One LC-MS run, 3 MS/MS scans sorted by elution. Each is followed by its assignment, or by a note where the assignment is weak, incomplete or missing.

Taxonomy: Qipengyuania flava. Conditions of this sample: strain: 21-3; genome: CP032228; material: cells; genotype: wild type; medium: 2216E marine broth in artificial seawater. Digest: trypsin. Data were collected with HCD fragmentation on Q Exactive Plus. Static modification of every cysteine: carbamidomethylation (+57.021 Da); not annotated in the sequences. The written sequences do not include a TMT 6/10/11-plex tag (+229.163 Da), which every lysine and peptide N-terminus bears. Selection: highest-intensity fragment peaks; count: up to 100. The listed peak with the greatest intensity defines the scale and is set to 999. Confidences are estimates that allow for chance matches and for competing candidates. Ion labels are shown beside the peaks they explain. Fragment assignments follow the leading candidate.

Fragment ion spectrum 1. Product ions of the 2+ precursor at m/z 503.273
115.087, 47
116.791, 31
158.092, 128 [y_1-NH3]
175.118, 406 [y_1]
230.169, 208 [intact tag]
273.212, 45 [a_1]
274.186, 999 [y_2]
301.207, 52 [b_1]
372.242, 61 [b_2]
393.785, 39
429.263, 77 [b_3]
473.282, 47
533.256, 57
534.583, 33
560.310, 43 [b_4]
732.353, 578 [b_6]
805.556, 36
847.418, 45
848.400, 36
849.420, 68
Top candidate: AAGMGDVR
Est. probability: 75%
Alternative assignments: none of these [25%]

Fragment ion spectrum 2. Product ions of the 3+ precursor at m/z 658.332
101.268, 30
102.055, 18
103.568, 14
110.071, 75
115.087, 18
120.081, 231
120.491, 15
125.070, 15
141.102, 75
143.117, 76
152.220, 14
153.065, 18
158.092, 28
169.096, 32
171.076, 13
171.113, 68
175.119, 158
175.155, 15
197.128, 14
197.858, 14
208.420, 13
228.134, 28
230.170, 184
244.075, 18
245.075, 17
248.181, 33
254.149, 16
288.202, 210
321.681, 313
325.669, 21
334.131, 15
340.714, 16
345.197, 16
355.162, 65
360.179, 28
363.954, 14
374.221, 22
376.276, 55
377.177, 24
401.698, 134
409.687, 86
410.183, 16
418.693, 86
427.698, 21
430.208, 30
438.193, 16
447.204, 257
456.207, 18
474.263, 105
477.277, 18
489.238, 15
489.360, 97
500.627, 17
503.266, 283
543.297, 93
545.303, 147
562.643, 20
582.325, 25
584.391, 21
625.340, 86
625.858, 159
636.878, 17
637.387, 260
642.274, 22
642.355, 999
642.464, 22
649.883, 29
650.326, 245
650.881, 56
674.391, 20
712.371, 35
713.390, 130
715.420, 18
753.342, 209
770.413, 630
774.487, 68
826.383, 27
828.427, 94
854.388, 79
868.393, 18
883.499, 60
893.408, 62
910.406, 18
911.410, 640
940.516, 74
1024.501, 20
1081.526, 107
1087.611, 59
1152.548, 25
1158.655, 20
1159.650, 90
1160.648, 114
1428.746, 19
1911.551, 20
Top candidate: none found

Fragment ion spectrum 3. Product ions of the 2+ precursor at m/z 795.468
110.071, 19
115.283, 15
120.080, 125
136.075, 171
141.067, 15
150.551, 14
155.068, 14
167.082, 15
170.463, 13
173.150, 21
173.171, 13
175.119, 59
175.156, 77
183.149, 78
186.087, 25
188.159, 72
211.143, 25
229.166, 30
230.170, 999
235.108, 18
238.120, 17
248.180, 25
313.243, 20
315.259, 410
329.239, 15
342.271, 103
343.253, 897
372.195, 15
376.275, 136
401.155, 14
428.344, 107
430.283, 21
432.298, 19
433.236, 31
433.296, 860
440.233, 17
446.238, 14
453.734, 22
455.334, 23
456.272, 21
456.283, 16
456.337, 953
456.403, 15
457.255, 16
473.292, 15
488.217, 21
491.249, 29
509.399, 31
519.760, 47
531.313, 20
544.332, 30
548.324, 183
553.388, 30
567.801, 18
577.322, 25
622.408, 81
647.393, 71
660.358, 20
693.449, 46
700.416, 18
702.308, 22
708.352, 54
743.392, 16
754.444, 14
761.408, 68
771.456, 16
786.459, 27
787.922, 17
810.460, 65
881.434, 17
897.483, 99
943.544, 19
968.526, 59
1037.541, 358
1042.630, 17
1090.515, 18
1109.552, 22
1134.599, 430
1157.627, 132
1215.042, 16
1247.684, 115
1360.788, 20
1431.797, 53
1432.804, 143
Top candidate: unassigned